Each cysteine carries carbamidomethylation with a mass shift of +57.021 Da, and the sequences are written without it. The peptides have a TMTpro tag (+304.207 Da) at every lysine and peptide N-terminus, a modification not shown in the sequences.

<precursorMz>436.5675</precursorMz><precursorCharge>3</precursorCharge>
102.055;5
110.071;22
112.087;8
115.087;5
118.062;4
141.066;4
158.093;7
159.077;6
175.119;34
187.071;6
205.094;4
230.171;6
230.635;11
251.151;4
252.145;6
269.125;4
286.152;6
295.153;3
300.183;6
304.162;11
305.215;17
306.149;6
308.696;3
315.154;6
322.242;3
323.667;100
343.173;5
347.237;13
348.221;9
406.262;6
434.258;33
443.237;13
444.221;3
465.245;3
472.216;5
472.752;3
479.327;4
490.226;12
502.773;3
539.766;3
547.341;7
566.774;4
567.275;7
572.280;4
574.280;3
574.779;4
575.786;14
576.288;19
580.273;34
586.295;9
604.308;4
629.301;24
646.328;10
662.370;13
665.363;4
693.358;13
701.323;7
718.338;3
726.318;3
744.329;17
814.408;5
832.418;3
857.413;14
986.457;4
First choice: ELDGERER
Probability correct: 0.99
Runners-up: none
Modified residues: only the fixed ones | Calculated mass: 1306.6802 Da | Bond coverage: 7 of 7 | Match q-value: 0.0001 | Organism: Mus musculus
Peak labels:
- imm. E, 102.055
- imm. R-NH3, 112.087
- y1-NH3, 158.093
- int(GE-CO), 159.077
- y1, 175.119
- int(GE), 187.071
- y3++, 230.635
- y2-H2O, 286.152
- y4++, 295.153
- y2, 304.162
- tag ion, 305.215
- y5-NH3++, 315.154
- y5++, 323.667
- int(GER), 343.173
- a1, 406.262
- b1, 434.258
- y3-NH3, 443.237
- int(GERE), 472.216
- b6++, 502.773
- b2, 547.341
- y4-NH3, 572.280
- y5-NH3, 629.301
- y5, 646.328
- b3, 662.370
- y6-NH3, 744.329
- y7-NH3, 857.413

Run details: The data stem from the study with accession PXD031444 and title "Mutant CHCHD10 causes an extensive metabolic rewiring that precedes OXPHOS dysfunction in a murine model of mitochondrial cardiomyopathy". The sample was obtained from Mus musculus. Sample conditions: material: heart. Proteolysis: trypsin. Instrument: Orbitrap Fusion Lumos, HCD.